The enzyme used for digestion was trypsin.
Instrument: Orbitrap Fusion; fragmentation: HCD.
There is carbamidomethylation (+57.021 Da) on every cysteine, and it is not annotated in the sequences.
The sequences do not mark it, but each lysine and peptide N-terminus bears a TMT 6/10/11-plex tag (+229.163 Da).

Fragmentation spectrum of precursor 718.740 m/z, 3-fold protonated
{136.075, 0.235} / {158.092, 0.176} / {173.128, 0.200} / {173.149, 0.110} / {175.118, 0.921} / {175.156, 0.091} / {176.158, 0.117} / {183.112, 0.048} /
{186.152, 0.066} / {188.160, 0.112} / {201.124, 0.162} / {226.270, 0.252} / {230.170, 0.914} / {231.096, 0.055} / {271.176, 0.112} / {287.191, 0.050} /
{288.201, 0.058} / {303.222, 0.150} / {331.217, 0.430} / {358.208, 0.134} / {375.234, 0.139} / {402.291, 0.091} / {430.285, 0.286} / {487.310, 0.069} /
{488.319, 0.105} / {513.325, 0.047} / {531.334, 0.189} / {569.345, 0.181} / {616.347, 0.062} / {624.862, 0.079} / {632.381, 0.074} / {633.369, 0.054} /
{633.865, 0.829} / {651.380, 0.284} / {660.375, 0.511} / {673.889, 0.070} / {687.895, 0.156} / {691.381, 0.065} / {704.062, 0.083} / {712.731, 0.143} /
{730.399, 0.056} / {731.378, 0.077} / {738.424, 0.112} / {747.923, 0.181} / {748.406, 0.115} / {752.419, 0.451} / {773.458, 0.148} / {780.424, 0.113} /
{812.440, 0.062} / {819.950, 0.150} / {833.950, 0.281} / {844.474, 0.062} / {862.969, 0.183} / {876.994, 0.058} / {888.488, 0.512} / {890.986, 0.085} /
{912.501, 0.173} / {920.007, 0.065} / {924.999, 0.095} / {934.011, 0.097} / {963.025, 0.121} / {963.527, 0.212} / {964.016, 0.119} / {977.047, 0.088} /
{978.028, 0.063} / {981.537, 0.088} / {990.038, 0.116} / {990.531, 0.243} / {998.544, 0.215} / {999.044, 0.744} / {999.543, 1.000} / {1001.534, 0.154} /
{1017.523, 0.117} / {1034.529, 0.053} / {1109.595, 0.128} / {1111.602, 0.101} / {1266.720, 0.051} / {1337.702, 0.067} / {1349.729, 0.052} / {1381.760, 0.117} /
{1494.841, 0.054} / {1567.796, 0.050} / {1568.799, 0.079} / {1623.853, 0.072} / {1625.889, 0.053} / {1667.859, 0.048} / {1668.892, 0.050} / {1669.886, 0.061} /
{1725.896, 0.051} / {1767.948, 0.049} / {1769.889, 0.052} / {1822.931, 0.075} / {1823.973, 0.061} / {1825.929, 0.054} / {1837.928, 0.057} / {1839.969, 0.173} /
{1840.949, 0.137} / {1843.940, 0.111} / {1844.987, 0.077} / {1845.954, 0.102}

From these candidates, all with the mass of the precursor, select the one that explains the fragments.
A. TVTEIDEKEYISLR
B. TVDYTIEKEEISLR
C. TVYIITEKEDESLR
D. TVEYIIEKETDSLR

Select A (TVTEIDEKEYISLR). b and y ions that find a matching peak: 29 for A, 12 for B, 10 for C and 11 for D.

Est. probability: 99%
Fragment annotation:
175.118: y1
288.201: y2
375.234: y3
488.319: y4
651.380: y5
780.424: y6
569.345: y7(2+)
1266.720: y8
633.865: y8(2+)
1381.760: y9
691.381: y9(2+)
1494.841: y10
747.923: y10(2+)
1623.853: y11
812.440: y11(2+)
862.969: y12(2+)
1823.973: y13
912.501: y13(2+)
331.217: b1
430.285: b2
531.334: b3
660.375: b4
773.458: b5
888.488: b6
1017.523: b7
687.895: b8(2+)
752.419: b9(2+)
833.950: b10(2+)
934.011: b12(2+)
158.092: y1-NH3
271.176: y2-NH3
358.208: y3-NH3
633.369: y5-H2O
624.862: y8-H2O(2+)
513.325: b3-H2O
924.999: b12-H2O(2+)
981.537: b13-H2O(2+)
303.222: a1
402.291: a2
632.381: a4
712.731: p-H2O(3+)
173.128: internal VT-CO
183.112: internal VT-H2O
201.124: internal VT
231.096: internal TE
487.310: internal EK
616.347: internal EKE
731.378: internal DEKE
136.075: imm(Y)
230.170: intact tag